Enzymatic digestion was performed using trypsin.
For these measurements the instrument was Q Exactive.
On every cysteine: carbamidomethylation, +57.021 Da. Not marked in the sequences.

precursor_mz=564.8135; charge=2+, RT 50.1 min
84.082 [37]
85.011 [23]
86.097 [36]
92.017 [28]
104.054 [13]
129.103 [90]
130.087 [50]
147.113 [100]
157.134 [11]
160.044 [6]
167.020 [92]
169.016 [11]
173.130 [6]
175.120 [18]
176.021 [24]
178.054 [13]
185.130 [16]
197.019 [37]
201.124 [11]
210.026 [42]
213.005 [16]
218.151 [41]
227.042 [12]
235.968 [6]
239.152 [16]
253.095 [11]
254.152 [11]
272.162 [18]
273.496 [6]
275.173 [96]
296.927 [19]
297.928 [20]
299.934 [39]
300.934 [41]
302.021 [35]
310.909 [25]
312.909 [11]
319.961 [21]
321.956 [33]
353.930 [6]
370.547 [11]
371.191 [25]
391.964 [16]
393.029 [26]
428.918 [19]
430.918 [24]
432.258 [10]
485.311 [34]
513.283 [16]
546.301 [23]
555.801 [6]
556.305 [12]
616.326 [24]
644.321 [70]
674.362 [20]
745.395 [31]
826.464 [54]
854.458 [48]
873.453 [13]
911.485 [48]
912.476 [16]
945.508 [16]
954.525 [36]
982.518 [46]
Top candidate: VREQMPIGAK
Confidence in the match: very high
Modified residues: none; Elemental formula: C48H85N15O14S; Calculated monoisotopic mass: 1127.6121 Da; Backbone bonds with an ion: 7 of 9; Precursor neutral mass: 1127.612 Da; Residues whose order the peaks leave open: V1-R2, E3-Q4
Fragment annotation: {"K-NH3 immonium": 84.082, "L/I immonium": 86.097, "M immonium": 104.054, "y1-H2O": 129.103, "y1-NH3": 130.087, "y1": 147.113, "y2-NH3": 201.124, "y2": 218.151, "b2-NH3": 239.152, "y3": 275.173, "b6++": 371.191, "y5": 485.311, "b4": 513.283, "precursor-NH3++": 556.305, "a5": 616.326, "b5": 644.321, "a7": 826.464, "b7": 854.458, "y8": 873.453, "b8": 911.485, "a9": 954.525, "b9": 982.518}